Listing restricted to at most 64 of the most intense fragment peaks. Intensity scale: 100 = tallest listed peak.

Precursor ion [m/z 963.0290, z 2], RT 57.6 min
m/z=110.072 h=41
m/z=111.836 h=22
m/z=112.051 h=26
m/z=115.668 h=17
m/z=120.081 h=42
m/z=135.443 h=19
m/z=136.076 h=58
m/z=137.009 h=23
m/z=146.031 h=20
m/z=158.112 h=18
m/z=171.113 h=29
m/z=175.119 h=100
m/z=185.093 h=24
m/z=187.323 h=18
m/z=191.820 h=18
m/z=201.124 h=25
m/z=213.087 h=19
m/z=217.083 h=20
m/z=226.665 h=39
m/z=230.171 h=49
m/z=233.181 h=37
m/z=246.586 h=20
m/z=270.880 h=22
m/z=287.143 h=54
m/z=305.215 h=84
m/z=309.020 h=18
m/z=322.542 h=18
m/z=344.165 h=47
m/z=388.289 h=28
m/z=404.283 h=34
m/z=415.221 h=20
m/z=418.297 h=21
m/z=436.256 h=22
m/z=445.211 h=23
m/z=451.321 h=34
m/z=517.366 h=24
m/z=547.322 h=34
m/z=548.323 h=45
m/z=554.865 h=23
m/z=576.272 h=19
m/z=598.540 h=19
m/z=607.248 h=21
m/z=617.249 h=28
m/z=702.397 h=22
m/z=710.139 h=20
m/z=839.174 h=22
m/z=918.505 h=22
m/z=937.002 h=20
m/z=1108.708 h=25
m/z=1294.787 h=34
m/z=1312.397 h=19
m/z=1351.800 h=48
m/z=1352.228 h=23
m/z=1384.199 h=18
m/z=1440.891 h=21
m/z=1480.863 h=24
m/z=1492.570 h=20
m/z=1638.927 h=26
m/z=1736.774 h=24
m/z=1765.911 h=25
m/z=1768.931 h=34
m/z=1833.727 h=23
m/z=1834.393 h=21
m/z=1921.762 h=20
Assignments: 120.081 [imm F], 175.119 [y1], 287.143 [b2], 305.215 [whole tag], 344.165 [b3], 445.211 [b4], 554.865 [y7++], 1108.708 [y7], 1294.787 [y9], 1351.800 [y10], 1480.863 [y11], 1638.927 [y13]
Call: [+42.0106]-MLGTEGGEGFVVK[+304.2071]VR
Reliability: confident, 99%
Modified residues: acetylation on the N-terminus and a TMTpro tag on K13 | Monoisotopic mass: 1924.0413 Da | Mass error: +1.1 ppm | Share of listed intensity explained: 29% | Protein match: Heterogeneous nuclear ribonucleoprotein H (HNRNPH1, P31943) | Position in protein: 2-16 | Species: Homo sapiens

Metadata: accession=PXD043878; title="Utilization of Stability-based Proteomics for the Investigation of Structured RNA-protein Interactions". The sample was sourced from Homo sapiens. Conditions of this sample: strain: LNCaP; material: nuclear lysate. The digestion used trypsin. The instrument was Orbitrap Exploris 480, and the fragmentation method was HCD.